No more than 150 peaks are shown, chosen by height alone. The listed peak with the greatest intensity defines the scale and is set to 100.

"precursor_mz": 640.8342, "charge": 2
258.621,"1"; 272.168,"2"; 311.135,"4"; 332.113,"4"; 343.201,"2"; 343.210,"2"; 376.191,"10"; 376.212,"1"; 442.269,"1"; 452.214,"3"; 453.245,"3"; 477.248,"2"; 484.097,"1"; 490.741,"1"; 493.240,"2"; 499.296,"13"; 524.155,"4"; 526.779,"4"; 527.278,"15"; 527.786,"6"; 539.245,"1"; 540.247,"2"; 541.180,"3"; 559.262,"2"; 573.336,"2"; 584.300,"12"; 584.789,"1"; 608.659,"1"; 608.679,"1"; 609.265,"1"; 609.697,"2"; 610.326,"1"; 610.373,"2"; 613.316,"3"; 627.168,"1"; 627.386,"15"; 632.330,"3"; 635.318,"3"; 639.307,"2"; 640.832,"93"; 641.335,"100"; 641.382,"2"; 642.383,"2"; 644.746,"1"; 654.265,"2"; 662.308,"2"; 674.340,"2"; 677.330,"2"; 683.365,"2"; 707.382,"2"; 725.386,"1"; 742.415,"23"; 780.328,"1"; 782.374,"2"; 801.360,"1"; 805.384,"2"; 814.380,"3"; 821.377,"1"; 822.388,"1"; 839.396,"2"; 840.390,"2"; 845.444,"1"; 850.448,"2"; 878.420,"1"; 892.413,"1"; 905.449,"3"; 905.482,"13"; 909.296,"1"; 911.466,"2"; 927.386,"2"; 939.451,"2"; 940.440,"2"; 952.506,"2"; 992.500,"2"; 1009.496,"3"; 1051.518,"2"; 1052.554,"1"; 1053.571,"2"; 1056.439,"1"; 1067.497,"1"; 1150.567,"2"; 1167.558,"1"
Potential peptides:
- LDFYDKGVAPR	99%
Modified residues: none
Matched intensity: 72%
Bonds covered: 9 of 10
Fragment annotation: 272.168: y2, 343.210: y3, 376.191: b3, 442.269: y4, 453.245: y8 2+, 499.296: y5, 526.779: y9 2+, 539.245: b4, 584.300: y10 2+, 610.373: y6-NH3, 627.386: y6, 632.330: precursor-NH3 2+, 640.832: precursor 2+, 641.335: precursor 2+ M+1, 654.265: b5, 725.386: y7-NH3, 742.415: y7, 782.374: b6, 821.377: b7-H2O, 839.396: b7, 905.482: y8, 1009.496: b9, 1052.554: y9, 1150.567: y10-NH3, 1167.558: y10

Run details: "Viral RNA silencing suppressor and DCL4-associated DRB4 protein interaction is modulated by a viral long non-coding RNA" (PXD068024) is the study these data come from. In terms of species, the sample is from Nicotiana benthamiana. Recorded for this sample: material: leaf; treatment: TurboID-EYFP-p14 (bait); extract: streptavidin enrichment of biotinylated proteins; dose: 200 µM biotin; time: 40 h post-infiltration plus 6 h biotin; method: timsTOF Pro 2, DDA. The peptides come from proteins digested with trypsin.